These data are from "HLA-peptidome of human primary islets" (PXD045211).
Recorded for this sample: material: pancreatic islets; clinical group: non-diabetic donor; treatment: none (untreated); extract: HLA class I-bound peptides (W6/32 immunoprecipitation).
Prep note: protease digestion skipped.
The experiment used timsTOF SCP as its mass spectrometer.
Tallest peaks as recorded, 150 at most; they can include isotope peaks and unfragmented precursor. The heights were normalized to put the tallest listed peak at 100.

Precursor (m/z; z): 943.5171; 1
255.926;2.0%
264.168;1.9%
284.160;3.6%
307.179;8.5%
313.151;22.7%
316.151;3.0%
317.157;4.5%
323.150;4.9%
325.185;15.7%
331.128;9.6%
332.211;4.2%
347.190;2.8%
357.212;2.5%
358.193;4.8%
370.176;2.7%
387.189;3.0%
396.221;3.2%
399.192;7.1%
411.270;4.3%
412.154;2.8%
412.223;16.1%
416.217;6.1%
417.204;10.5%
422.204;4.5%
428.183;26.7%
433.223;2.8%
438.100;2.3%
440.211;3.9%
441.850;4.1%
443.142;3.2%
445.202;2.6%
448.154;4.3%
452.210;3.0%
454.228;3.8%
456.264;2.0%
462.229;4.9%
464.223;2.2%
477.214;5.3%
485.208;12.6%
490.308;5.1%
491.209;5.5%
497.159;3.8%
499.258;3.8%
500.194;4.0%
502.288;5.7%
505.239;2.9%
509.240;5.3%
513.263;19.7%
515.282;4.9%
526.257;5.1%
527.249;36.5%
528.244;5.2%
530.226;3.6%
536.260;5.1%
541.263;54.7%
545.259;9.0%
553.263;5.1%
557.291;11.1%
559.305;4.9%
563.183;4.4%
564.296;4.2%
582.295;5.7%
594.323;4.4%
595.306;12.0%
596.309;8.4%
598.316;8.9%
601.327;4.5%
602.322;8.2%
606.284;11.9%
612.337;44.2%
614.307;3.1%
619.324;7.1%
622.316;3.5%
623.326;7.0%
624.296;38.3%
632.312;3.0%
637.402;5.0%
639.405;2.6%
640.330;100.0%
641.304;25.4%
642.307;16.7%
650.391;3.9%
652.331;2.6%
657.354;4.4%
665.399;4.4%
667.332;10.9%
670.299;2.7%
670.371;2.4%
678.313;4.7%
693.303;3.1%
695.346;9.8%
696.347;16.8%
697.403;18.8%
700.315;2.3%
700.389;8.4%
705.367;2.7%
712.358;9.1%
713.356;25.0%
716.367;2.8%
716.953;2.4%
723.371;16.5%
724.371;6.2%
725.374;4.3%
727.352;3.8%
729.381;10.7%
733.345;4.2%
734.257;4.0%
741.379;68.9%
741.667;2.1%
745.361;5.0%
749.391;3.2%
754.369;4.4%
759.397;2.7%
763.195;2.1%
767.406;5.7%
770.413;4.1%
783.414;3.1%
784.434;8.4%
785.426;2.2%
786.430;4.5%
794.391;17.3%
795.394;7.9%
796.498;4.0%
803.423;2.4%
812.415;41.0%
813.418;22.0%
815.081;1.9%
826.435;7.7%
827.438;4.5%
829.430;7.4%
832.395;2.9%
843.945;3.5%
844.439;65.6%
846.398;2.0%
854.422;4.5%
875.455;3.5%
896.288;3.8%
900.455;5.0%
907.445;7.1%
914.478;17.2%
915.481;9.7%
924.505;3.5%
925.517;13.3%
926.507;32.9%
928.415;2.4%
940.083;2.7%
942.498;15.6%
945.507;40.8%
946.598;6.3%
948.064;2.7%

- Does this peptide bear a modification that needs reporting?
  Nope.

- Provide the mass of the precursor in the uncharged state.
  In daltons, 942.510, from (m/z − 1.00728) × 1.

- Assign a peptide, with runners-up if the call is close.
  VPQSDLTAL (prob. 0.99)

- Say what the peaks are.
  313.15 → internal-PQS
316.15 → internal-SDL
325.19 → b3
331.13 → internal-QSD
412.22 → b4
417.20 → internal-SDLT
428.18 → internal-PQSD
499.26 → a5
509.24 → b5-H2O
527.25 → b5
528.24 → b5 13C
541.26 → internal-PQSDL
601.33 → y6-H2O
612.34 → a6
619.32 → y6
622.32 → b6-H2O
640.33 → b6
642.31 → internal-PQSDLT
723.37 → b7-H2O
724.37 → b7-H2O 13C
725.37 → b7-H2O 13C2
729.38 → y7-H2O
741.38 → b7
794.39 → b8-H2O
795.39 → b8-H2O 13C
812.42 → b8
813.42 → b8 13C
826.44 → y8-H2O
827.44 → y8-H2O 13C
844.44 → y8
925.52 → parent-H2O
926.51 → parent-NH3

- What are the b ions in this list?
  b3, b4, b5, b6, b7 and b8.

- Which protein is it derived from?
  Protein FAM13A (FAM13A, O94988), residues 560 to 568.

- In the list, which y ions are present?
  y6 and y8.

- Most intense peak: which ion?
  m/z 640.330 is due to b6, that is, the first 6 residues (VPQSDL), charge 1+.